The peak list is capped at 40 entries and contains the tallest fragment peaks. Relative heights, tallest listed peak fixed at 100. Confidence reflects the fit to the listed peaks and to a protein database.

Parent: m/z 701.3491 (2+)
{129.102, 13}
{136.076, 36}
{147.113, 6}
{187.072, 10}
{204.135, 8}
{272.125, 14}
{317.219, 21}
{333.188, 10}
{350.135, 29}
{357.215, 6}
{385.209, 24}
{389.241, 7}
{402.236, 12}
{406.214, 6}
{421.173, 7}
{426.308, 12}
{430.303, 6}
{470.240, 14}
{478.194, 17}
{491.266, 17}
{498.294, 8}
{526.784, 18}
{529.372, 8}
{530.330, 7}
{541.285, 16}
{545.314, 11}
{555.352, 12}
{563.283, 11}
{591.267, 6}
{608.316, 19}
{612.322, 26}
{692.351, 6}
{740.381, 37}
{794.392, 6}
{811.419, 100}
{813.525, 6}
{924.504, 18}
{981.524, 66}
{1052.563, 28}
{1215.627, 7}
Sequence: GEYAGIAQAAHSAR
Assignment confidence: 99%
Alternative assignments: nothing close
PTMs: none | Calculated mass: 1400.6797 Da | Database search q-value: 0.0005 | Source protein: Methyl-coenzyme M reductase subunit alpha (mcrA, Q6LWZ5) | Position in protein: 489-502 | Termini: one end was not made by the enzyme
Identified fragments:
{129.102, 13} ?
{136.076, 36} imm. Y
{147.113, 6} ?
{187.072, 10} b2
{204.135, 8} ?
{272.125, 14} ?
{317.219, 21} ?
{333.188, 10} y3
{350.135, 29} b3
{357.215, 6} ?
{385.209, 24} ?
{389.241, 7} ?
{402.236, 12} ?
{406.214, 6} y8 2+
{421.173, 7} b4
{426.308, 12} ?
{430.303, 6} ?
{470.240, 14} ?
{478.194, 17} b5
{491.266, 17} y10 2+
{498.294, 8} ?
{526.784, 18} y11 2+
{529.372, 8} ?
{530.330, 7} ?
{541.285, 16} y5
{545.314, 11} ?
{555.352, 12} ?
{563.283, 11} ?
{591.267, 6} ?
{608.316, 19} y12 2+
{612.322, 26} y6
{692.351, 6} ?
{740.381, 37} y7
{794.392, 6} y8-NH3
{811.419, 100} y8
{813.525, 6} ?
{924.504, 18} y9
{981.524, 66} y10
{1052.563, 28} y11
{1215.627, 7} y12

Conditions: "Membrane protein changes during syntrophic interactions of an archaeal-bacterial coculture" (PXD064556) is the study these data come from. Organisms in this study: Nitratidesulfovibrio vulgaris str. Hildenborough and Methanococcus maripaludis S2. Conditions of this sample: treatment: monoculture; material: whole cells; medium: CCMA medium, anaerobic, 37 °C; time: stationary phase. Proteins were cut into peptides with trypsin. Precursors were fragmented using HCD; instrument: Orbitrap Exploris 480.